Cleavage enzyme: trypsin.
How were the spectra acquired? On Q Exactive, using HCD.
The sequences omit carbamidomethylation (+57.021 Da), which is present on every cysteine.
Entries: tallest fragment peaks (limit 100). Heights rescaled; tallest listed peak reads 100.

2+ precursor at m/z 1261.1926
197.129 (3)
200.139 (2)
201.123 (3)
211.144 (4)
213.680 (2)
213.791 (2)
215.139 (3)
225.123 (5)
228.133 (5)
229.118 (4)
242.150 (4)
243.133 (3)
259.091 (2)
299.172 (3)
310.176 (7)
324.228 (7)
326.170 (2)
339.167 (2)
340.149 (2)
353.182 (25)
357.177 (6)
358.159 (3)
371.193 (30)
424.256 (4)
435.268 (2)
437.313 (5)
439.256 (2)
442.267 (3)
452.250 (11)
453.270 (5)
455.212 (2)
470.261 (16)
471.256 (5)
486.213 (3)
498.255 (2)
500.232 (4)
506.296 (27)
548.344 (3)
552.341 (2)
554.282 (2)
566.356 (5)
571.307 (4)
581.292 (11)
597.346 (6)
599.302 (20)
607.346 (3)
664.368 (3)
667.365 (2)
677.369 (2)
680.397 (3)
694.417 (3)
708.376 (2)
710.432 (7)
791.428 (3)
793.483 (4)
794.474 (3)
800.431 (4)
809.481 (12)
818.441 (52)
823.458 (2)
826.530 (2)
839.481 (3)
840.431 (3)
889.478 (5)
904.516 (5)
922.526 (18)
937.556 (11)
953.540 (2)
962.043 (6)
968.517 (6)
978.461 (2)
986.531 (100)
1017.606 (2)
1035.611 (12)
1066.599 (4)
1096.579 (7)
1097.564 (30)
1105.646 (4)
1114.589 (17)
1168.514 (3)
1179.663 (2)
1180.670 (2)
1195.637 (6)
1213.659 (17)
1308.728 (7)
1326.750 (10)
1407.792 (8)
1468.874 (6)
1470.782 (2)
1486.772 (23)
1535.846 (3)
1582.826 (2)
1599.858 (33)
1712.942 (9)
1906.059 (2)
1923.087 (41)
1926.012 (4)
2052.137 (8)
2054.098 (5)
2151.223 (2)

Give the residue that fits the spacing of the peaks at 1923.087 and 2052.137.
The residue mass of glutamate (E) is 129.043, which matches the gap of 129.050.

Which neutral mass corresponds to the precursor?
(m/z − 1.00728) × 2 = 2520.371 Da.

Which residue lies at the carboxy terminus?
K, lysine.

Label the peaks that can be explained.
{"310.18": "y(2) +YK", "506.30": "y(4) +PV", "607.35": "y(5) +T", "664.37": "y(6) +G", "818.44": "y(8) +PG", "889.48": "y(9) +A", "986.53": "y(10) +P", "1114.59": "y(11) +Q", "1213.66": "y(12) +V", "1326.75": "y(13) +L", "1486.77": "y(14) +C", "1599.86": "y(15) +L", "800.43": "y(15)^2", "1712.94": "y(16) +I", "1923.09": "y(18) +PL", "962.04": "y(18)^2", "2052.14": "y(19) +E", "243.13": "b(2) +EL", "371.19": "b(3) +Q", "470.26": "b(4) +V", "599.30": "b(5) +E", "922.53": "b(8) +PLI", "1035.61": "b(9) +L", "1195.64": "b(10) +C", "1308.73": "b(11) +L", "1407.79": "b(12) +V", "1535.85": "b(13) +Q", "968.52": "y(10)-H2O", "1096.58": "y(11)-H2O", "1097.56": "y(11)-NH3", "1582.83": "y(15)-NH3", "1906.06": "y(18)-NH3", "225.12": "b(2)-H2O", "353.18": "b(3)-H2O", "452.25": "b(4)-H2O", "581.29": "b(5)-H2O", "791.43": "b(7)-H2O", "904.52": "b(8)-H2O", "1017.61": "b(9)-H2O", "215.14": "a(2)", "442.27": "a(4)", "571.31": "a(5)", "197.13": "internal PV", "200.14": "internal QV-CO", "201.12": "internal VE-CO", "211.14": "internal PL", "228.13": "internal QV", "229.12": "internal VE", "242.15": "internal LQ", "324.23": "internal PLI", "326.17": "internal VEP", "339.17": "internal QVE-H2O", "357.18": "internal QVE", "437.31": "internal PLIL", "439.26": "internal VEPL", "453.27": "internal EPLI", "597.35": "internal PLILC", "710.43": "internal PLILCL"}

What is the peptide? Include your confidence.
ELQVEPLILCLVQPAPGGTPVYK (high)

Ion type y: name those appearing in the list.
y2, y4, y5, y6, y8, y9, y10, y11, y12, y13, y14, y15, y16, y18 and y19.

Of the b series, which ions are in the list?
b2, b3, b4, b5, b8, b9, b10, b11, b12 and b13.